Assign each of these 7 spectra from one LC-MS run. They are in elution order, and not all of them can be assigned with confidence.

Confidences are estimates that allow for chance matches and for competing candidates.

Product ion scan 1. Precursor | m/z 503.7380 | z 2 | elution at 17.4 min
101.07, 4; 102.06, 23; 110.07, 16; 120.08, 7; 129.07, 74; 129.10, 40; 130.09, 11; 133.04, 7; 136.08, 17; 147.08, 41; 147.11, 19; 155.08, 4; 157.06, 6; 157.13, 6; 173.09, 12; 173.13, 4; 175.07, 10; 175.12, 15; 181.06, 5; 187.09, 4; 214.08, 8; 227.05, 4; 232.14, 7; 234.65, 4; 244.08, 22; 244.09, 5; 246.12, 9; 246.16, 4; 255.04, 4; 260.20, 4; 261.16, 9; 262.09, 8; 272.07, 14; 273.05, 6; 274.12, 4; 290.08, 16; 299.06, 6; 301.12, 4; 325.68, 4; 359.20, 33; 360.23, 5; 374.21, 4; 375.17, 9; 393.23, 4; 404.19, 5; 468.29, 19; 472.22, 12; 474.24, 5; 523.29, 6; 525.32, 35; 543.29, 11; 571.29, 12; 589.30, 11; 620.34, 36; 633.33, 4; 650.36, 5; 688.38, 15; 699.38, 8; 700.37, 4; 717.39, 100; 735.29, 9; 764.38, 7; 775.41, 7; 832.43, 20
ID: unassigned

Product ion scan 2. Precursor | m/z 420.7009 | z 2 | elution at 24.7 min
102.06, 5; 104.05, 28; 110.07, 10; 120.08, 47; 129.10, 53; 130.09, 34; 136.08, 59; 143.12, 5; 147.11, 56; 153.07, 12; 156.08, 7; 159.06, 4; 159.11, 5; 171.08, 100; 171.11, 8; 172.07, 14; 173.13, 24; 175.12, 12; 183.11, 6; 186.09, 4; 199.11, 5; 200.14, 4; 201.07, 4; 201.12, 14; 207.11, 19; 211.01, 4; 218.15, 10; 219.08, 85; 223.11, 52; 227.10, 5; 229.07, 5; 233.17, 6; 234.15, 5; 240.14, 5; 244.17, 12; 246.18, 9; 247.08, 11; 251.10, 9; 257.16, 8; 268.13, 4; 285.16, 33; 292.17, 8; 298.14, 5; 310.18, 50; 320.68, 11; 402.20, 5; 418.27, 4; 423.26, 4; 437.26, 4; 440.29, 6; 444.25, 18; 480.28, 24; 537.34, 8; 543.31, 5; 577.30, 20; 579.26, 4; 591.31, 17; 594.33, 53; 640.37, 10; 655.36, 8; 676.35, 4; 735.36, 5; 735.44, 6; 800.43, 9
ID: DMNVAYK
ID confidence: 50%
Other possibilities: none
Peaks accounted for: a2+ = 219.08, Imm-Y = 136.08, y1+ = 147.11, y5+ = 594.33, y1-H2O+ = 129.10, y2+ = 310.18, y1-NH3+ = 130.09, int NVA = 285.16, Imm-M = 104.05, y4+ = 480.28, y5-NH3+ = 577.30, b2+ = 247.08, y2-H2O+ = 292.17, b2-H2O+ = 229.07

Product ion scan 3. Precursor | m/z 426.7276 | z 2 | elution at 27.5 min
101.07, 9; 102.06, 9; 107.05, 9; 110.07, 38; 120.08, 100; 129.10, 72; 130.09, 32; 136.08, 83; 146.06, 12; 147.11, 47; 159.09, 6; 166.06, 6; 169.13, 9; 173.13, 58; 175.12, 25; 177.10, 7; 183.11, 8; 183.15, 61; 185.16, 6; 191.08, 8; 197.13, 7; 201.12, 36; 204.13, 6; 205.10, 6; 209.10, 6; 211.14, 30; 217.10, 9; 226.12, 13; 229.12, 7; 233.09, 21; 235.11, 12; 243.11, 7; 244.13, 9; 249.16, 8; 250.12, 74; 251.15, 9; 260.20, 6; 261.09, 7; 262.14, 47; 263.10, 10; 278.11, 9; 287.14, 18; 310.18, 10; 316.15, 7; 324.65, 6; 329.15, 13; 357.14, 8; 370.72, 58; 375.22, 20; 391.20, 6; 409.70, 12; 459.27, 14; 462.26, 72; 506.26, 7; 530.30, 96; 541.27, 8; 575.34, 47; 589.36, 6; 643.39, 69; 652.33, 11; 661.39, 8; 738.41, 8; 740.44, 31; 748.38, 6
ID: NYLSIDK
ID confidence: 95%
Other possibilities: none
Intensity explained: 36%; Cleavages seen: 6 of 6
Peaks accounted for: Imm-Y = 136.08, a2+ = 250.12, y4+ = 462.26, y1-H2O+ = 129.10, y2+ = 262.14, y1+ = 147.11, y5+ = 575.34, y1-NH3+ = 130.09, y3+ = 375.22, y2-H2O+ = 244.13, b2+ = 278.11, y6+ = 738.41, b2-NH3+ = 261.09, int SID = 316.15, b3+ = 391.20

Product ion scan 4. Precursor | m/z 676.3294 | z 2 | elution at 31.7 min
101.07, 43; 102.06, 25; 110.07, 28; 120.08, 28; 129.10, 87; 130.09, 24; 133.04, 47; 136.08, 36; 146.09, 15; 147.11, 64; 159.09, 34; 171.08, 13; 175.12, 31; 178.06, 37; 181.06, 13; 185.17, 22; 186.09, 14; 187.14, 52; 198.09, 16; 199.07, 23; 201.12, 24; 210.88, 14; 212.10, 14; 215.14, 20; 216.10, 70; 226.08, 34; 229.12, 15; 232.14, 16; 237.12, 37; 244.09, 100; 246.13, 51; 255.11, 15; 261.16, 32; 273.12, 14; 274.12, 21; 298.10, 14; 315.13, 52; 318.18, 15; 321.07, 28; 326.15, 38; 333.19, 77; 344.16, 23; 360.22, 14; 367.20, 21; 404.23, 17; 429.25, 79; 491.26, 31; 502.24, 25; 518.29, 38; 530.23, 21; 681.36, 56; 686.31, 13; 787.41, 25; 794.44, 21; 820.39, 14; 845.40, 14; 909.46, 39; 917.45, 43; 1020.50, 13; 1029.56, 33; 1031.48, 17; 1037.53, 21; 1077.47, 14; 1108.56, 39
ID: unidentified

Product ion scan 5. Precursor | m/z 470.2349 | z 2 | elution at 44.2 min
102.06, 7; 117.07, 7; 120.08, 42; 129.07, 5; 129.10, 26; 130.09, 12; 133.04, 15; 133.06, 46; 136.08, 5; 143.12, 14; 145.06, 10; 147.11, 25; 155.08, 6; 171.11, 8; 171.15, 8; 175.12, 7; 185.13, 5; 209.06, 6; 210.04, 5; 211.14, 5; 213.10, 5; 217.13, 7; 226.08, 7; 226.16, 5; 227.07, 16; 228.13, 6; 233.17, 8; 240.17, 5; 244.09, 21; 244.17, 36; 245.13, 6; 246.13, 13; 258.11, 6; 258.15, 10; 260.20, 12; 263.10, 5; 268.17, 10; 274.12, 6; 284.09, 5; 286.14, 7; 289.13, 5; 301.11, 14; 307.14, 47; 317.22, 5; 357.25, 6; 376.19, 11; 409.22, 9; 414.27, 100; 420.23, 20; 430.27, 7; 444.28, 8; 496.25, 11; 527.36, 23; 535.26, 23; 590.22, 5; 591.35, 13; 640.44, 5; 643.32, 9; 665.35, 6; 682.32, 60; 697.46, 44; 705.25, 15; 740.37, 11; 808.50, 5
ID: KEFEVC(+57.02)K
ID confidence: 25%
Other possibilities: QIYDC(+57.02)LK 5%
Peaks accounted for (top candidate): y5+ = 682.32, y2+ = 307.14, Imm-F = 120.08, y1-H2O+ = 129.10, y1+ = 147.11, y4+ = 535.26, Imm-C(cam) = 133.04, y1-NH3+ = 130.09, int FEV = 376.19, b2+ = 258.15, Imm-E = 102.06, y2-H2O+ = 289.13
Probably co-isolated: DQGIIPGIK/2 at m/z 470.78, with b2+ = 244.09, y2+ = 260.20, b3+ = 301.11, y3+ = 317.22, y4+ = 414.27, y5+ = 527.36, y6+ = 640.44, y7+ = 697.46

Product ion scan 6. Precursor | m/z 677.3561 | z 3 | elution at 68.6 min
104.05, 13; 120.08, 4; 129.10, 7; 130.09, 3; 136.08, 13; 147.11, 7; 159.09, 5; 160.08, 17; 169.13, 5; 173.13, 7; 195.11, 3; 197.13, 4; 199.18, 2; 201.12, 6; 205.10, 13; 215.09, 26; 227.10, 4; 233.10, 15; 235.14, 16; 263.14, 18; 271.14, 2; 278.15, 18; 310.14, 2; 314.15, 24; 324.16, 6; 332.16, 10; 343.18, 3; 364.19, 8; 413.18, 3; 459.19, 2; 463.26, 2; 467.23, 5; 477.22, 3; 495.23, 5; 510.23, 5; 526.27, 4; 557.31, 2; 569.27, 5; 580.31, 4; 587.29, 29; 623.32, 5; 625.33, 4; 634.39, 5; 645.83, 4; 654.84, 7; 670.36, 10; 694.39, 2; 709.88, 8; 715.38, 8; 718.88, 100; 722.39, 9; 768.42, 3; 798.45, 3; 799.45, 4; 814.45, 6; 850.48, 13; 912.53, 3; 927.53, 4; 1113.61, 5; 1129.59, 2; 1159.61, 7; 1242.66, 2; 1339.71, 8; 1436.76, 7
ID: unidentified

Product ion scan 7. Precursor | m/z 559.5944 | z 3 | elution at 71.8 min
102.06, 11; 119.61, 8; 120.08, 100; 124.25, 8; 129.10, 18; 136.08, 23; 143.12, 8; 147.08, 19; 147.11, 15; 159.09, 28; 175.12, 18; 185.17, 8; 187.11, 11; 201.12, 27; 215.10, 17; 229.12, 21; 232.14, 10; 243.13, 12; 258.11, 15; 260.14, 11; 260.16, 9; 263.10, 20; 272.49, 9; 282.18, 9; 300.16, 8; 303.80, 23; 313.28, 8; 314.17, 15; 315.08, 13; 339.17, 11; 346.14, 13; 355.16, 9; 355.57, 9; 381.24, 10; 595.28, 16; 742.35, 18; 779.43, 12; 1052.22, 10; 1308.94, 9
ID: not identified

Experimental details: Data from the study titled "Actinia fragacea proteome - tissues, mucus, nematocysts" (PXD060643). The sample originates from Actinia fragacea. Experimental condition: extract: SDT buffer protein extract, trypsin digest. Protease used: trypsin. Data were collected with HCD fragmentation on Q Exactive HF.